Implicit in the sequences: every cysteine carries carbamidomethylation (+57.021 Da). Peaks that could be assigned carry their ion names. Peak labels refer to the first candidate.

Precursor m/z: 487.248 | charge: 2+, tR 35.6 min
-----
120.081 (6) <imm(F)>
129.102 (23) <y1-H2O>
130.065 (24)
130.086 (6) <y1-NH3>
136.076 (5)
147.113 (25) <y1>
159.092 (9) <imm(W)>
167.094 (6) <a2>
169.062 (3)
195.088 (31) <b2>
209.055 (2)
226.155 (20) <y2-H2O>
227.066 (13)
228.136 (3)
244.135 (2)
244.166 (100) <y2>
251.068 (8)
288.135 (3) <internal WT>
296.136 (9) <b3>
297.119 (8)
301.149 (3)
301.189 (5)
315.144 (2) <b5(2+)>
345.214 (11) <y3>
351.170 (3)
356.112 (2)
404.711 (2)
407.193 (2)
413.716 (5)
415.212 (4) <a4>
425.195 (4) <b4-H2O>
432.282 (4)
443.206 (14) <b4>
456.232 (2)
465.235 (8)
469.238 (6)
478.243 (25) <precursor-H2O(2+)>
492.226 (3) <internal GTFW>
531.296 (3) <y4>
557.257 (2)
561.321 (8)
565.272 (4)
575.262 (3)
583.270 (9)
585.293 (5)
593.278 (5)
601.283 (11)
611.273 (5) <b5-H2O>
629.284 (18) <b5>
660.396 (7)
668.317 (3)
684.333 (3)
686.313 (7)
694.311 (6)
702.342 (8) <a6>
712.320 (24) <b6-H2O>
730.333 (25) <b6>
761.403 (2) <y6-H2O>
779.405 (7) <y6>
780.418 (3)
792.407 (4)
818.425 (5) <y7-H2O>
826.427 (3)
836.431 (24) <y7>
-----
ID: HGTFWTPK - 0.99
Modifications: none | Chemical formula: C47H64N12O11 | Monoisotopic mass: 972.4818 Da | Share of listed intensity explained: 69% | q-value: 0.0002 | Protein match: DNA, SC005 (AO090005000189, Q2UT26) | Position in protein: 98-105 | Species: Aspergillus oryzae | Precursor neutral mass: 972.481 Da | Stretches of unproven order: none

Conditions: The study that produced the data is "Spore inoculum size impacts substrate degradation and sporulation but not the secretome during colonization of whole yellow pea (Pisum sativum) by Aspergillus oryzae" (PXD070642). The study covers Lathyrus oleraceus and Aspergillus oryzae RIB40. Conditions of this sample: material: aqueous extract of colonized pea; time: 7 days; medium: whole yellow pea (solid-state fermentation). Digestion was done with trypsin. Instrument of acquisition: Orbitrap Exploris 480.